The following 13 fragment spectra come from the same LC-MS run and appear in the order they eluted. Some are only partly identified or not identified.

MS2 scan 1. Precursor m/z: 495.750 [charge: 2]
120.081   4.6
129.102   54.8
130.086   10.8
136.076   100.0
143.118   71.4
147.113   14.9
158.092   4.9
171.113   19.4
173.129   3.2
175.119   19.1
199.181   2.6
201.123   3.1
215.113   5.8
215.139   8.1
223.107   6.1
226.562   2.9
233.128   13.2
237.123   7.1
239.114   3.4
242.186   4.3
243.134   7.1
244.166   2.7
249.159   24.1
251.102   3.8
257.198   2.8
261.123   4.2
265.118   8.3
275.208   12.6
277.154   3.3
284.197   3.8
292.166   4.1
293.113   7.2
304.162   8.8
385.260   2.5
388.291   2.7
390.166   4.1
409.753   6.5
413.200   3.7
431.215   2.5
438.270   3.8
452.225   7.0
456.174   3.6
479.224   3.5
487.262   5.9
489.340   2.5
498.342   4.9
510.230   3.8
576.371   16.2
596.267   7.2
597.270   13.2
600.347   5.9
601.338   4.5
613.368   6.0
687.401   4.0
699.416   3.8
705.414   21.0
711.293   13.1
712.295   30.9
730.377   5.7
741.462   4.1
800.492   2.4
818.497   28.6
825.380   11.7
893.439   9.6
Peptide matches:
* PYEYYKK, probability 95%
Modified residues: none
Elemental formula: C49H67N9O13
Theoretical neutral mass: 989.4858 Da
Peptide ends: one end was not made by the enzyme
Matched peaks:
136.076,immonium Y
129.102,y1-18
147.113,y1
233.128,a2
275.208,y2
130.086,y1-17
893.439,y6
730.377,y5
601.338,y4
261.123,b2
390.166,b3
438.270,y3
456.174,int YEY
257.198,y2-18

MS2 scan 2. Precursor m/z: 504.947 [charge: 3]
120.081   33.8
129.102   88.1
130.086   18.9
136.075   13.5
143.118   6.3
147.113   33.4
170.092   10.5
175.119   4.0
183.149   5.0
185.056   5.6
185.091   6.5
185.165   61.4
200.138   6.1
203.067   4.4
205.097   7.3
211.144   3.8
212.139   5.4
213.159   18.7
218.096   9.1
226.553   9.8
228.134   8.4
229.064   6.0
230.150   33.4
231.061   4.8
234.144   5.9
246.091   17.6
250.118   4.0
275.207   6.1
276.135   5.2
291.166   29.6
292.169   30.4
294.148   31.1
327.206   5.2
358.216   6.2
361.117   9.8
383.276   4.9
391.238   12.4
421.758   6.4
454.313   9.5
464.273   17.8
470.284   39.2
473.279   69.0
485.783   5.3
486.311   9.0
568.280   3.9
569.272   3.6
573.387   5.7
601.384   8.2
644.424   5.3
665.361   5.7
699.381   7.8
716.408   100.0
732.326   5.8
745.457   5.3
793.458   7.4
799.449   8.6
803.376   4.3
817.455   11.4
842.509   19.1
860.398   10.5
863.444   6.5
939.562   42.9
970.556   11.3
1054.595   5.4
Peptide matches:
* VINMDPPGNTVVKK as its M+1 isotope, probability 99%
Modified residues: none
Elemental formula: C66H114N18O20S
Theoretical neutral mass: 1510.8177 Da
Matched peaks:
129.102,y1-18
185.165,a2
939.562,y9
470.284,y9^2
147.113,y1
842.509,y8
130.086,y1-17
213.159,b2
361.117,int NMD
421.758,y8^2
275.207,y2
1054.595,y10
745.457,y7
327.206,b3

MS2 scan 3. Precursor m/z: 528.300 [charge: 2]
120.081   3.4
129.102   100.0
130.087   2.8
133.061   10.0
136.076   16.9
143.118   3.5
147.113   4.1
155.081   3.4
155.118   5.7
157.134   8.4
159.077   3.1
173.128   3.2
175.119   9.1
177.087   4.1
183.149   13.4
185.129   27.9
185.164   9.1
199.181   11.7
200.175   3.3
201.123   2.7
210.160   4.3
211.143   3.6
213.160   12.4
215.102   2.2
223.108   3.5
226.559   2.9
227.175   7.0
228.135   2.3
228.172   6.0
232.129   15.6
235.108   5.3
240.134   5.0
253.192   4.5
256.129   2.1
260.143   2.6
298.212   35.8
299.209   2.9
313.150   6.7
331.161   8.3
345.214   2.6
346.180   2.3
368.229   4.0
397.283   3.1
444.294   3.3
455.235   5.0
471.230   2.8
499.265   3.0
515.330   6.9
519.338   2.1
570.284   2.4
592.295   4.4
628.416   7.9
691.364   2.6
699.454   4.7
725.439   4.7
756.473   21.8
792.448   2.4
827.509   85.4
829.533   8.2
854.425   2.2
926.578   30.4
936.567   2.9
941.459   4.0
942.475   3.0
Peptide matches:
* ILMKPAAPGTG, probability 60%
Matched peaks:
199.181,a2
331.161,y4
227.175,b2
313.150,y4-18
725.439,b7
177.087,y2
159.077,y2-18
570.284,y7

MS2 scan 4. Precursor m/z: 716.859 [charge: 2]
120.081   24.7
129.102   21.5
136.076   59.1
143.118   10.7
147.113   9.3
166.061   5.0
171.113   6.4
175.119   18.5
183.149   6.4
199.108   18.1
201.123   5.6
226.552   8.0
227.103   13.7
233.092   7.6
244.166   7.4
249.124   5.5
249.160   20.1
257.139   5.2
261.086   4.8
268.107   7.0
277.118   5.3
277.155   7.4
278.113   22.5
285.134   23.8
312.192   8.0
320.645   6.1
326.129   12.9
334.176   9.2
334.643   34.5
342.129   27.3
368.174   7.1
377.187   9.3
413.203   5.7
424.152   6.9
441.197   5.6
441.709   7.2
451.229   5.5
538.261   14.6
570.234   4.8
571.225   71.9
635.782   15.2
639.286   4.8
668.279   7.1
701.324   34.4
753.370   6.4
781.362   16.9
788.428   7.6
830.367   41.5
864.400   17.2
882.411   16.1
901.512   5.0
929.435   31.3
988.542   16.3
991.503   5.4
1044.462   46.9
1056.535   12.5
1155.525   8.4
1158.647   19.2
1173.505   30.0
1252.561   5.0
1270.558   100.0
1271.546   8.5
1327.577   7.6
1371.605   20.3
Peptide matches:
* YNVSNFEFATIK, probability 75%
Matched peaks:
136.076,immonium Y
120.081,immonium F
278.113,b2
129.102,y1-18
1056.535,y9
147.113,y1
261.086,b2-17

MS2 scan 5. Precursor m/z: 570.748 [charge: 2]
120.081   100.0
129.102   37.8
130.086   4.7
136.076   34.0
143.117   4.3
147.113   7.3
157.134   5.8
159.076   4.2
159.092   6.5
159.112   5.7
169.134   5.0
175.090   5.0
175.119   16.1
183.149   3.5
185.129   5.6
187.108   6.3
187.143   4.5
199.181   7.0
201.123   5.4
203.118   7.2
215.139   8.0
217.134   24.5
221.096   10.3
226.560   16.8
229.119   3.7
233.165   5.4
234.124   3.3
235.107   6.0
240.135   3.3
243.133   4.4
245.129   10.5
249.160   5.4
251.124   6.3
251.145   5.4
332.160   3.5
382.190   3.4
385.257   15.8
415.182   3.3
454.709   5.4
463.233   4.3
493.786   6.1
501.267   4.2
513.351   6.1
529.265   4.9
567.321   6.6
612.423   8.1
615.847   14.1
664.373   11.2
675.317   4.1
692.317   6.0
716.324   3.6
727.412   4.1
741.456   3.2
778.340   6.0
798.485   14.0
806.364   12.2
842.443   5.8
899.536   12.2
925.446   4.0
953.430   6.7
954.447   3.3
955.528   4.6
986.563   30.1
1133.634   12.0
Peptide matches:
* VSAEDFEAAMA, probability 35%
Matched peaks:
120.081,immonium F
221.096,y2
187.108,b2
778.340,b7
159.112,a2
240.135,b3-18

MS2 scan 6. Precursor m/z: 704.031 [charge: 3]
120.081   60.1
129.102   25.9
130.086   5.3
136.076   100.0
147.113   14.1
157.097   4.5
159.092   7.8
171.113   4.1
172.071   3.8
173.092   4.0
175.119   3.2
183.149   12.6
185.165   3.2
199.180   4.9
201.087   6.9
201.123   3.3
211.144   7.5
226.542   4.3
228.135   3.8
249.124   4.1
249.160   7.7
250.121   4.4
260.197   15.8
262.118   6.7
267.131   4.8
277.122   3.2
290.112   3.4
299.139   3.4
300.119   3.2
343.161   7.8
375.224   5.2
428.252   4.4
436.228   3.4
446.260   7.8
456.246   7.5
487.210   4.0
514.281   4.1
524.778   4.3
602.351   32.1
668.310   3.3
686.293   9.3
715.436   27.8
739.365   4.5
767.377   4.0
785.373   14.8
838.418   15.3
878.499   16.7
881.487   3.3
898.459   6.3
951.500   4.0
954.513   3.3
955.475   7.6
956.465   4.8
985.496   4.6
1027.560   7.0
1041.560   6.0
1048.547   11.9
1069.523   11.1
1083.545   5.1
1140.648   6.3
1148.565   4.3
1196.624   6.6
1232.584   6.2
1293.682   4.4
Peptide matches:
* WYHQAVLGNYYLGVADIK, probability 99%
Modified residues: none
Elemental formula: C101H144N24O26
Theoretical neutral mass: 2109.0684 Da
Peptide ends: one end was not made by the enzyme
Matched peaks:
136.076,immonium Y
602.351,y6
715.436,y7
129.102,y1-18
878.499,y8
260.197,y2
785.373,b6
147.113,y1
1069.523,b9
343.161,int GVAD
446.260,y4
159.092,immonium W
955.475,b8
898.459,b7
1232.584,b10
1041.560,y9
130.086,y1-17
375.224,y3
157.097,int GV
428.252,y4-18
171.113,int AV
487.210,b3
228.135,int GVA
172.071,int GN
436.228,int HQAV

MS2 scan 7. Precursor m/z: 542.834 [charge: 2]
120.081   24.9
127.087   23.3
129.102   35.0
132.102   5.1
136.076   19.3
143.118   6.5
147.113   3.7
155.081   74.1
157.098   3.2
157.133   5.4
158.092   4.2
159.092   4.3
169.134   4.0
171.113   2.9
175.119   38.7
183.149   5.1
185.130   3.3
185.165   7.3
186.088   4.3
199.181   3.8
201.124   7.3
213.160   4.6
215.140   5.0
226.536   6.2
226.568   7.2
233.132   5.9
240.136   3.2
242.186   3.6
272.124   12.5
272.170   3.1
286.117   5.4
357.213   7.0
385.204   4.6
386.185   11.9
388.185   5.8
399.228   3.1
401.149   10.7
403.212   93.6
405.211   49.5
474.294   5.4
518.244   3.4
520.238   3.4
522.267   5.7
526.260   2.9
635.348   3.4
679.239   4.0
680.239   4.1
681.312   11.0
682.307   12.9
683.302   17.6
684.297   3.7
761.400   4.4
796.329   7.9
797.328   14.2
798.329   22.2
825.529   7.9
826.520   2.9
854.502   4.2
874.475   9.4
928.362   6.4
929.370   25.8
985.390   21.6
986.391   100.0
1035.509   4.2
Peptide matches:
* VGDIIIKDVL, probability 75%
Matched peaks:
129.102,a2
272.124,b3
357.213,a4
474.294,y4
132.102,y1
213.160,y2-18
385.204,b4
854.502,b8
157.098,b2

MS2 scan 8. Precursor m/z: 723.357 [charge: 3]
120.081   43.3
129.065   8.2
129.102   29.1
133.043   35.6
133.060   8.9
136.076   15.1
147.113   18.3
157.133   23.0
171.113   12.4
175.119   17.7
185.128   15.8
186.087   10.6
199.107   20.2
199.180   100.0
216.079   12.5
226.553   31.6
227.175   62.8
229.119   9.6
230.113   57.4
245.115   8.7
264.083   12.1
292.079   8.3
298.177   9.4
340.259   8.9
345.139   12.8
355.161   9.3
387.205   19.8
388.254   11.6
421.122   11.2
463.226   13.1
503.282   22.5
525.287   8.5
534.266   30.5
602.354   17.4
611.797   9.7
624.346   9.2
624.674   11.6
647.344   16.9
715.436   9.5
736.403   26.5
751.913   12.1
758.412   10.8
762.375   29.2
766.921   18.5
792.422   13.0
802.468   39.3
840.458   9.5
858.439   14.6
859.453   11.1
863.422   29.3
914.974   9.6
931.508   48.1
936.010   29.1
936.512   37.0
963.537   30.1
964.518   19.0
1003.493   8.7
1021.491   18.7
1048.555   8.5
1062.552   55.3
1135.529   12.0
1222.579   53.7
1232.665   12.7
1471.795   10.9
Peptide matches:
* GAGSSTGIAALFNGTTDIANSSR, probability 90%
Modified residues: none
Elemental formula: C89H146N28O35
Theoretical neutral mass: 2167.0505 Da
Peptide ends: one end was not made by the enzyme
Matched peaks:
120.081,immonium F
534.266,y5
863.422,y8
762.375,y7
1021.491,y10
175.119,y1
647.344,y6
463.226,y4
1135.529,y11
186.087,b3
129.065,b2

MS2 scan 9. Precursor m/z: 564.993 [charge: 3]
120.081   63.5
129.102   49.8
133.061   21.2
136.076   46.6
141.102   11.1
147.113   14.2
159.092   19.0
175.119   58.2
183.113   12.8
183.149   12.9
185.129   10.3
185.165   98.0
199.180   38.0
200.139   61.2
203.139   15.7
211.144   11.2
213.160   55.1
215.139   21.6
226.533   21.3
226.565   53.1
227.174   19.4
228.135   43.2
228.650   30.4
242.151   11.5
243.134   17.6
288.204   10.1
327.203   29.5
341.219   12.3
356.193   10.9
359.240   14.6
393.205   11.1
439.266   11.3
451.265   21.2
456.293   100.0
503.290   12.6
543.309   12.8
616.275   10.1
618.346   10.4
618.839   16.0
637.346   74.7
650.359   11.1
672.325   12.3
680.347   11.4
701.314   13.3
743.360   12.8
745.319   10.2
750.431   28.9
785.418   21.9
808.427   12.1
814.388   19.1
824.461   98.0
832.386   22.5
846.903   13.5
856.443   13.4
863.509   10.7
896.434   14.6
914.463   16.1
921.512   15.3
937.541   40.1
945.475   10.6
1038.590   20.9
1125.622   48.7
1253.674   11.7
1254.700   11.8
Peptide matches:
* VLNIQSTIDT[-18.0106]GLPAIR, probability 35%
* VLNIQSTID[-18.0106]TGLPAIR, probability 25%
* VLNIQSTID[-18.0106]TGLPALR, probability 25%
Matched peaks for the leading candidate:
456.293,y4
824.461,y8
185.165,a2
175.119,y1
213.160,b2
1125.622,y11
937.541,y9
228.650,y4^2
327.203,b3
1038.590,y10
618.839,y12-17^2
359.240,y3
341.219,int LNI
1253.674,y12
439.266,y4-17
356.193,int NIQ
618.346,y12-18^2
288.204,y2

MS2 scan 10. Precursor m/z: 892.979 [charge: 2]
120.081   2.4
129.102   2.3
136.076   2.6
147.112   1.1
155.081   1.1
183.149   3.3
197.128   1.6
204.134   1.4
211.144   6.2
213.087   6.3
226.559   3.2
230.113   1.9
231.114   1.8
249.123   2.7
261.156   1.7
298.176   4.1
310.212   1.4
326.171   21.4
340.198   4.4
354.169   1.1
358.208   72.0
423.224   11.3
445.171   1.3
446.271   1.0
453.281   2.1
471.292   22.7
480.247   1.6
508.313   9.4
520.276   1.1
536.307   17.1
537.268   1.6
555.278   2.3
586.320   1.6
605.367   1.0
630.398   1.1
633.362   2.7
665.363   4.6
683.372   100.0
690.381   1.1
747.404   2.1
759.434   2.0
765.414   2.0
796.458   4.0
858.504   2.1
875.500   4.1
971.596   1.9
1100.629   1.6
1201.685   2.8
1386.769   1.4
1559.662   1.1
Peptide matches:
* GVAGNGQTELVEAITGLR, probability 90%
Modified residues: none
Elemental formula: C75H129N23O27
Theoretical neutral mass: 1783.9428 Da
Peptide ends: one end was not made by the enzyme
Matched peaks:
665.363,y12^2
1201.685,y11
129.102,a2
858.504,y8
759.434,y7
971.596,y9
1100.629,y10
1386.769,y13
630.398,y6
446.271,y4

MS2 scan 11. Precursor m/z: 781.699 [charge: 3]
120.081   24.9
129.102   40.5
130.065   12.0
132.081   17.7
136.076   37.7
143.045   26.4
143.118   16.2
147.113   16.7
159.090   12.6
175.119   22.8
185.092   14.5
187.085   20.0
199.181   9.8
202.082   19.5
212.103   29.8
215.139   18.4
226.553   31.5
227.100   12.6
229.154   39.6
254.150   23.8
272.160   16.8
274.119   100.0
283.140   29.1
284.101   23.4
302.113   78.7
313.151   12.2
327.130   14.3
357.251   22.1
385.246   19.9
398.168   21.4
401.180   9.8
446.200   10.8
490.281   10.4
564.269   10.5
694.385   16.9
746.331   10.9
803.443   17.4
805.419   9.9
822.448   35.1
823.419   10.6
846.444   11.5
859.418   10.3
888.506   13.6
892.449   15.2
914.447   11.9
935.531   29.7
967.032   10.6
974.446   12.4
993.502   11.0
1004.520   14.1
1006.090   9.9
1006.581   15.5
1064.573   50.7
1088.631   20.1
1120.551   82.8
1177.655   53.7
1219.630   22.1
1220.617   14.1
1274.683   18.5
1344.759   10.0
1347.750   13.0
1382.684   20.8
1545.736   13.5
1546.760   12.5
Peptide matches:
* DWVDPNAYYVPDFEKEIDK, probability 90%
Modified residues: none
Elemental formula: C109H151N23O35
Theoretical neutral mass: 2342.0743 Da
Peptide ends: one end was not made by the enzyme
Matched peaks:
274.119,a2
1120.551,y9
302.113,b2
129.102,y1-18
136.076,immonium Y
283.140,int PNA
120.081,immonium F
284.101,b2-18
1219.630,y10
398.168,int AYY
1382.684,y11
147.113,y1
327.130,int DPN
1545.736,y12
159.090,immonium W
914.447,y15^2
746.331,int PDFEKE
446.200,int PNAY
401.180,b3

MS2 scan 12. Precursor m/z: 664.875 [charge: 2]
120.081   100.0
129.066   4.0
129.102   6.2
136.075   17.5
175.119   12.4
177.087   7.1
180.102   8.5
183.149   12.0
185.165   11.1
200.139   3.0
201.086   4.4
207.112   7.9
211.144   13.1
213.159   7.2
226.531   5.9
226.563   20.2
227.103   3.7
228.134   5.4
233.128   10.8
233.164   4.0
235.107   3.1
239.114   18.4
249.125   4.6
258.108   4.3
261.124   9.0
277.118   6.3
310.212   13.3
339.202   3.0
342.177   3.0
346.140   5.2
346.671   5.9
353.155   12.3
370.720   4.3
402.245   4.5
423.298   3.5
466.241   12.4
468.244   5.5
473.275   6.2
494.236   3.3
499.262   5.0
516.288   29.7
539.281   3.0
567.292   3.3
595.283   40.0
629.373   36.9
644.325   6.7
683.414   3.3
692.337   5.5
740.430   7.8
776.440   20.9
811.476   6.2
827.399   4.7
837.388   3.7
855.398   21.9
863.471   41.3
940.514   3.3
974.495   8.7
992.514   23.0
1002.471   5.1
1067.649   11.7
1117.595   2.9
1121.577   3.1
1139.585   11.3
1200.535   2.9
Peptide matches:
* IVPIVYPIGAEAS, probability 45%
Matched peaks:
136.075,immonium Y
310.212,b3
185.165,a2
213.159,b2
177.087,y2
644.325,y7
423.298,b4

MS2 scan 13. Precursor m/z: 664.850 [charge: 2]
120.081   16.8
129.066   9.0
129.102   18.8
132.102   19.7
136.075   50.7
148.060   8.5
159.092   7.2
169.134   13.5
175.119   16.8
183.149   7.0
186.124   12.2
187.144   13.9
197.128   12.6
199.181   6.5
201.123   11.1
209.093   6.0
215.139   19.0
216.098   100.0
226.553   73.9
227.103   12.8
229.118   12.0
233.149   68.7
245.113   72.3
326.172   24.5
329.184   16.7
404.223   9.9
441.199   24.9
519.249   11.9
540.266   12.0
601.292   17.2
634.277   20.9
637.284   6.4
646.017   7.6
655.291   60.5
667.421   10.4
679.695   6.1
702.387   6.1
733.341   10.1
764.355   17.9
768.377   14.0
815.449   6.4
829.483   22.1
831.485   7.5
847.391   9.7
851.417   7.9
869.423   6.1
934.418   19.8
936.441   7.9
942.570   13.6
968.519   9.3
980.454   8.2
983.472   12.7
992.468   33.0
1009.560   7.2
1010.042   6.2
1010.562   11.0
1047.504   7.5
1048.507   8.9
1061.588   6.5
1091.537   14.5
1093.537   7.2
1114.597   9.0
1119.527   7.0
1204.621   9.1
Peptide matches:
* TNIPVEDVDITL, probability 80%
Matched peaks:
216.098,b2
233.149,y2
655.291,int PVEDVD
441.199,int PVED
326.172,int PVE
132.102,y1
215.139,y2-18
329.184,b3
983.472,b9
540.266,int PVEDV
851.417,b8-17

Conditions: Origin (species): Fervidobacterium pennivorans DSM 9078. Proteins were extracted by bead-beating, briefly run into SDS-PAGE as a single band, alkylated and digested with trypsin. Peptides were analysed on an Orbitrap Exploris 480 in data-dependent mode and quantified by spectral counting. Conditions of this sample: strain: DSM 9078; genome: CP003260. Enzyme: trypsin. What were the spectra measured on? Orbitrap Exploris 480.